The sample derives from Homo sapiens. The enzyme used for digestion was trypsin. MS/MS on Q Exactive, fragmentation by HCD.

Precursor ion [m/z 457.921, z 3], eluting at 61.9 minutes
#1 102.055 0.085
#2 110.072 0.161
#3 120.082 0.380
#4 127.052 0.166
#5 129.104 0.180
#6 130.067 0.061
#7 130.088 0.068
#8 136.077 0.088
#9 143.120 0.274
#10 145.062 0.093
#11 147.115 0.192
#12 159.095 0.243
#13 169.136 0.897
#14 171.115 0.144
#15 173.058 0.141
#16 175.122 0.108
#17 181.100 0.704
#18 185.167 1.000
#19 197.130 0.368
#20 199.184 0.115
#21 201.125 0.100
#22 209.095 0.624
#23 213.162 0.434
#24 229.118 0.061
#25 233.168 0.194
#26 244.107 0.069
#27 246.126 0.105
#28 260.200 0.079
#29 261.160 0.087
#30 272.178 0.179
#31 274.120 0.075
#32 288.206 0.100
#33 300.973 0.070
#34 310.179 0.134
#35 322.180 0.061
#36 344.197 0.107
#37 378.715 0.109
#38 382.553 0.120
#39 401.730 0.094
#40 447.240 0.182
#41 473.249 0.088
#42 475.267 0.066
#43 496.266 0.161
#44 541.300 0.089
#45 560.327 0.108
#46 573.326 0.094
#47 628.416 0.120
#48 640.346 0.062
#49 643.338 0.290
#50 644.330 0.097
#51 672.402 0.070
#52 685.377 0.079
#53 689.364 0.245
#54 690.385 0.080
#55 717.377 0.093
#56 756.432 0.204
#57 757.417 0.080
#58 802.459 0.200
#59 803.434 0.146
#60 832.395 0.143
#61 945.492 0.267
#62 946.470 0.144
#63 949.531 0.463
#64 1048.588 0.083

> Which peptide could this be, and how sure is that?
EPPVFLEIHYK (confident)

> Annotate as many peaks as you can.
147.12 y1, 310.18 y2, 447.24 y3, 560.33 y4, 689.36 y5, 802.46 y6, 401.73 y6++, 949.53 y7, 475.27 y7++, 1048.59 y8, 573.33 y9++, 382.55 y9+++, 129.10 y1-H2O, 130.09 y1-NH3, 209.10 b2-H2O, 102.06 a1, 110.07 immonium H, 120.08 immonium F, 136.08 immonium Y